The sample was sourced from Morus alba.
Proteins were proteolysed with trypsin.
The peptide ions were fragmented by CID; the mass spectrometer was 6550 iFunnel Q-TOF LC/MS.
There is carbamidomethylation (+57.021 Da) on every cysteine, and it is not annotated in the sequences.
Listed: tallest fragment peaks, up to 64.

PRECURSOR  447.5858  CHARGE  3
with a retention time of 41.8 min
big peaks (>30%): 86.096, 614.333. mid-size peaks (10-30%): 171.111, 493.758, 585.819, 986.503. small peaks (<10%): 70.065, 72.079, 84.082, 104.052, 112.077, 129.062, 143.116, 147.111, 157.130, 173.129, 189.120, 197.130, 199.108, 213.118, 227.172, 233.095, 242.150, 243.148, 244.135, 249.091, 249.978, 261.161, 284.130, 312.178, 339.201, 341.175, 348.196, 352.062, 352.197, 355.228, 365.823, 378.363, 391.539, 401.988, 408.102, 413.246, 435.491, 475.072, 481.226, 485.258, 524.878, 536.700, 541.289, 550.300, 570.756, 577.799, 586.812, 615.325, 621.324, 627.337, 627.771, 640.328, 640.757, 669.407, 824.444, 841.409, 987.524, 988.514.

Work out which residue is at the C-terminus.
Lysine, written K.

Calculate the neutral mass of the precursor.
Neutral mass: 1339.736 Da; formula: (m/z − 1.00728) × 3.

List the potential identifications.
LGALPEGLKDAEK
Chance of being right: 99%

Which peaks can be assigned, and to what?
86.096	L/I immonium
614.333	y12++
493.758	y9++
585.819	y11++
171.111	b2
986.503	y9
143.116	a2
355.228	b4
147.111	y1
550.300	y10++
70.065	P immonium
242.150	b3
339.201	GALP internal
541.289	y10-H2O++
352.197	y6++
640.328	PEGLKD internal

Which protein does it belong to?
Heat shock protein STI (L484_019004, W9R4M6, Morus notabilis), residues 432 to 444.

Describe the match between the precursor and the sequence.
Calculated m/z 447.5855 implies an error of +0.6 ppm.

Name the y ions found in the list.
y1, y6, y9, y10, y11 and y12.